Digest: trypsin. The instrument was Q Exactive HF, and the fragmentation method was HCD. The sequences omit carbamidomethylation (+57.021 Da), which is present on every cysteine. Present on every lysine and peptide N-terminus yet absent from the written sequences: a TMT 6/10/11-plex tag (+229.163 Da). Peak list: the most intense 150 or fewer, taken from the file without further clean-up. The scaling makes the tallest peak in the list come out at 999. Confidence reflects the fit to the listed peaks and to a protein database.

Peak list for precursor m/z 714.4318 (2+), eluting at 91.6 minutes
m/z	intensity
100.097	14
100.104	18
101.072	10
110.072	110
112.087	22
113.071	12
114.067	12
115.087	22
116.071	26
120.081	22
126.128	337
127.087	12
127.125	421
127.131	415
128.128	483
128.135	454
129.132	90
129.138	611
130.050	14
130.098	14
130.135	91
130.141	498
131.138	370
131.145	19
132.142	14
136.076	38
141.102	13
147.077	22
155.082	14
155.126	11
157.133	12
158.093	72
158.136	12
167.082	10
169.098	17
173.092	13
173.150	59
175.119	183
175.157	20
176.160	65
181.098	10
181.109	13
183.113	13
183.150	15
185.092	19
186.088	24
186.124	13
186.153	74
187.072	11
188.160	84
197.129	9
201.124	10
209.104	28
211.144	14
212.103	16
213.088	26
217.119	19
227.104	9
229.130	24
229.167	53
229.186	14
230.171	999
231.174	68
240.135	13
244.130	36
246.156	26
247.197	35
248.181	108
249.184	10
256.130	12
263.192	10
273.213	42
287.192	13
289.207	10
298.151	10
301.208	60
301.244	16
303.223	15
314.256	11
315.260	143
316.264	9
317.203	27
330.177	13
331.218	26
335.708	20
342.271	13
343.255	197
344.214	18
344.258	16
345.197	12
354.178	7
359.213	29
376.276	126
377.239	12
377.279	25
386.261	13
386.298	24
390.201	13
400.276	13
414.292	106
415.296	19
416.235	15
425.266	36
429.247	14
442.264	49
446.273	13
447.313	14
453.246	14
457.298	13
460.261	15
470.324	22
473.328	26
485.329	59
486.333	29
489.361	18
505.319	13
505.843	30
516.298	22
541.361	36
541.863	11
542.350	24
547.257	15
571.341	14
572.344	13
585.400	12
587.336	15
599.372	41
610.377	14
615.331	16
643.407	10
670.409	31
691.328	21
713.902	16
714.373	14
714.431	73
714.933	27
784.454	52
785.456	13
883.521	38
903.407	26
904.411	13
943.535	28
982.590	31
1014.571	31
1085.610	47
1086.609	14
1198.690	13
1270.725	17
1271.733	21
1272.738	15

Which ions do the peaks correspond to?
175.119 = y1 +R | 246.156 = y2 +A | 446.273 = y4 +VT | 943.535 = y10 | 1014.571 = y11 +A | 1085.610 = y12 +A | 343.255 = b1 +L | 414.292 = b2 +A | 485.329 = b3 +A | 542.350 = b4 +G | 599.372 = b5 +G | 670.409 = b6 +A | 784.454 = b7 +N | 883.521 = b8 +V | 982.590 = b9 +V | 158.093 = y1-NH3 | 229.130 = y2-NH3 | 330.177 = y3-NH3 | 429.247 = y4-NH3 | 315.260 = a1 | 386.298 = a2 | 714.431 = prec++ | 186.088 = int AGG | 112.087 = imm R-NH3 | 230.171 = tag ion | 126.128 = reporter | 127.125 = reporter | 127.131 = reporter | 128.128 = reporter | 128.135 = reporter | 129.132 = reporter | 129.138 = reporter | 130.135 = reporter | 130.141 = reporter | 131.138 = reporter | 131.145 = reporter | 132.142 = reporter isotope | 231.174 = tag ion isotope | 316.264 = a1 isotope | 344.258 = b1 isotope | 415.296 = b2 isotope | 486.333 = b3 isotope | 714.933 = prec++ isotope | 785.456 = b7 isotope | 1086.609 = y12 isotope

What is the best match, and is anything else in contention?
LAAGGANVVVTAR
Confidence: very strong

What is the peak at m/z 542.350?
Ion: b4. m/z: 542.350. Corresponds to the first 4 residues (LAAG), charge 1+.

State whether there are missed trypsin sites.
No site was missed.

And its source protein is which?
Uncharacterized protein (EHUX00137_LOCUS34548, A0A7S3WUF3), residues 87 to 99; the same sequence is also encoded elsewhere (other genes: 1).